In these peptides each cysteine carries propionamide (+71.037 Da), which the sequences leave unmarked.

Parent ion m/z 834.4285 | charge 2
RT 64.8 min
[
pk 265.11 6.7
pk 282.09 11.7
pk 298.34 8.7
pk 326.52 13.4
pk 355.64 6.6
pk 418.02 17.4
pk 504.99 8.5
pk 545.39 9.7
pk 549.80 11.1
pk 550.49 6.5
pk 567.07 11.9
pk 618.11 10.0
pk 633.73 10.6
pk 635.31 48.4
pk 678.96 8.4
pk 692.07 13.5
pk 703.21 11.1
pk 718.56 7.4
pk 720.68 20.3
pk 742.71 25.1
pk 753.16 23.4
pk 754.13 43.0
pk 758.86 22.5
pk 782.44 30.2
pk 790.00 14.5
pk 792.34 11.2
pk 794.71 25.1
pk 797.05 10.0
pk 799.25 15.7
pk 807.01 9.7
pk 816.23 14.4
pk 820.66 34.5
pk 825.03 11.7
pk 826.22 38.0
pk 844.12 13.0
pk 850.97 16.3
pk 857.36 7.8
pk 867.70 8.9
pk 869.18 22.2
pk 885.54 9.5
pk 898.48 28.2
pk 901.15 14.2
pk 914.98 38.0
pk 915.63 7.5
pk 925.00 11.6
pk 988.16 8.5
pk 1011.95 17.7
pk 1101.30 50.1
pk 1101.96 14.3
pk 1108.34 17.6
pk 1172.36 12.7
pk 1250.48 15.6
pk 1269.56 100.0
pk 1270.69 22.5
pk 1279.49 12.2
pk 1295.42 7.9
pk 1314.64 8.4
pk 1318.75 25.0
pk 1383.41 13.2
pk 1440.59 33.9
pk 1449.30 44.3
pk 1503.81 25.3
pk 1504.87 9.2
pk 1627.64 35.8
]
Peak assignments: 418.02 y4, 567.07 b6, 635.31 y12++, 720.68 y14++, 753.16 b7, 826.22 p-NH3++, 1101.30 y10, 1172.36 y11, 1250.48 b12, 1269.56 y12, 1270.69 y12 13C, 1383.41 y13, 1440.59 y14
Sequences that fit: {"NIGNPAWNNPTATAVK": 0.99}
Modifications: none | Calculated monoisotopic mass: 1666.8427 Da | Error: -0.2 ppm | Bonds covered: 7 of 15 | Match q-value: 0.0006 | Protein match: Flagellar hook protein FlgE (Defa_11210, A0ABQ0E7E3) | Position in protein: 422-437 | Measured neutral mass: 1666.842 Da

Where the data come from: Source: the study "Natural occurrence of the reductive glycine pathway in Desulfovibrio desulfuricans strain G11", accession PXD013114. Species of origin: Desulfovibrio falkowii. Recorded for this sample: strain: G11 (DSM 7057); material: cells; medium: heterotrophic (acetate/H2/CO2/sulphate); time: late exponential phase. Protein cleavage by trypsin. Fragmentation: CID; instrument: LTQ Orbitrap. Fragment masses are of low resolution, good to about 0.5 m/z.